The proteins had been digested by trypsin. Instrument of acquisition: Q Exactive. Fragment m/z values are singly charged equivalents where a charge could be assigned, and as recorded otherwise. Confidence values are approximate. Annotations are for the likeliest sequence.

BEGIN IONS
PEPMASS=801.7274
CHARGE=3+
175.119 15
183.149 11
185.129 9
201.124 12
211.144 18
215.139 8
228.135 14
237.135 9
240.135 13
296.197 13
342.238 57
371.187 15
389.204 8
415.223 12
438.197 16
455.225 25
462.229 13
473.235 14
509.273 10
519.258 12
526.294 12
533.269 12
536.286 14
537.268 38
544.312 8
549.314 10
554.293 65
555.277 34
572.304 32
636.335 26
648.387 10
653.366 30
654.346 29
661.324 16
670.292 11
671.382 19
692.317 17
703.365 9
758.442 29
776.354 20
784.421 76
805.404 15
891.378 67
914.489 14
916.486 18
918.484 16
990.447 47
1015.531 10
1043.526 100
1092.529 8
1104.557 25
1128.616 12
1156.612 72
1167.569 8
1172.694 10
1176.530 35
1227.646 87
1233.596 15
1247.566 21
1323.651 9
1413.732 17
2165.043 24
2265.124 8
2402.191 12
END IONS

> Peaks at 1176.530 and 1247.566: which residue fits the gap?
Gap: 71.036 | Match: alanine (A) | Residue mass: 71.037

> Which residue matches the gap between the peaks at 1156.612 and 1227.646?
The peaks are 71.034 apart, matching alanine (A) with residue mass 71.037.

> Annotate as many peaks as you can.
[(175.12, "y1"), (462.23, "y4"), (533.27, "y5"), (661.32, "y6"), (776.35, "y7"), (891.38, "y8"), (990.45, "y9"), (1176.53, "y10"), (1247.57, "y11"), (185.13, "b2"), (549.31, "b5"), (648.39, "b6"), (914.49, "b8"), (1043.53, "b9"), (1156.61, "b10"), (1227.65, "b11"), (1413.73, "b12"), (805.40, "b14-H2O 2+"), (1015.53, "a9"), (1128.62, "a10")]

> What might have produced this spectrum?
ALNHLVHEELAWVDDQAGTER 99%

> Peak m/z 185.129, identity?
m/z 185.129 is b2: the first 2 residues (AL), charge 1+.

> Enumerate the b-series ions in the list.
b2, b5, b6, b8, b9, b10, b11 and b12.

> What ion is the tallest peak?
The signal at m/z 1043.526 is annotated b9: the first 9 residues (ALNHLVHEE), charge 1+.